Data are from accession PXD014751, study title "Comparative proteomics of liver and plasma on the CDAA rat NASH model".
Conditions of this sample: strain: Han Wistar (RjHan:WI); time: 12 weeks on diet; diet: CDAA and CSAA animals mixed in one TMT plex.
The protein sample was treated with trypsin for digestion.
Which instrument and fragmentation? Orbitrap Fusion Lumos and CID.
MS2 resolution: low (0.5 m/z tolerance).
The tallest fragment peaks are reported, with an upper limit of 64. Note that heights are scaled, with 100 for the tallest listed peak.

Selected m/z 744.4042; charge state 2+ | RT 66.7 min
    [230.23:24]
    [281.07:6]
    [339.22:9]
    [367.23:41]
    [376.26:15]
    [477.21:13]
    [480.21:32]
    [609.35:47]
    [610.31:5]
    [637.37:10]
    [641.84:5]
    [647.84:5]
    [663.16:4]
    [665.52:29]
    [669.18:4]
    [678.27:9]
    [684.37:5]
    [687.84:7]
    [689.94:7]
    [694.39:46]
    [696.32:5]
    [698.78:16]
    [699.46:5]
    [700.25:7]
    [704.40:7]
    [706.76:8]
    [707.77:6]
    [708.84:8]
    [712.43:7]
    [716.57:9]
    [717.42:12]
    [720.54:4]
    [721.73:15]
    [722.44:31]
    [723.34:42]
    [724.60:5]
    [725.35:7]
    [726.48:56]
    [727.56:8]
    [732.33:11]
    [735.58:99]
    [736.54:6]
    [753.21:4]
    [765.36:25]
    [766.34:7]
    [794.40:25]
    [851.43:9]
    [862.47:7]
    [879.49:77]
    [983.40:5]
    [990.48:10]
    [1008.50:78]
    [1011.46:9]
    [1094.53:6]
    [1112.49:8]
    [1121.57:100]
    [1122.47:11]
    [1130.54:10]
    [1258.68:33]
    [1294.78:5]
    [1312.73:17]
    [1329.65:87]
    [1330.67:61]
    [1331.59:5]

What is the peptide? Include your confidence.
[+229.1629]-HLENAGC[+57.0215]TK[+229.1629]
Certainty: high, 99%
Next best: nothing close

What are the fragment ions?
376.26 -> y(1) +K[+229.1629], 477.21 -> y(2) +T, 637.37 -> y(3) +C[+57.0215], 694.39 -> y(4) +G, 765.36 -> y(5) +A, 879.49 -> y(6) +N, 1008.50 -> y(7) +E, 1121.57 -> y(8) +L, 367.23 -> b(1) +[+229.1629]-H, 480.21 -> b(2) +L, 609.35 -> b(3) +E, 723.34 -> b(4) +N, 794.40 -> b(5) +A, 851.43 -> b(6) +G, 1011.46 -> b(7) +C[+57.0215], 1112.49 -> b(8) +T, 862.47 -> y(6)-NH3, 990.48 -> y(7)-H2O, 1094.53 -> b(8)-H2O, 339.22 -> a(1), 983.40 -> a(7), 735.58 -> parent-H2O(2+), 610.31 -> b(3) iso1, 766.34 -> y(5) iso1, 1122.47 -> y(8) iso1

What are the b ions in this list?
b1, b2, b3, b4, b5, b6, b7 and b8.

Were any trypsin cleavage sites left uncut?
No.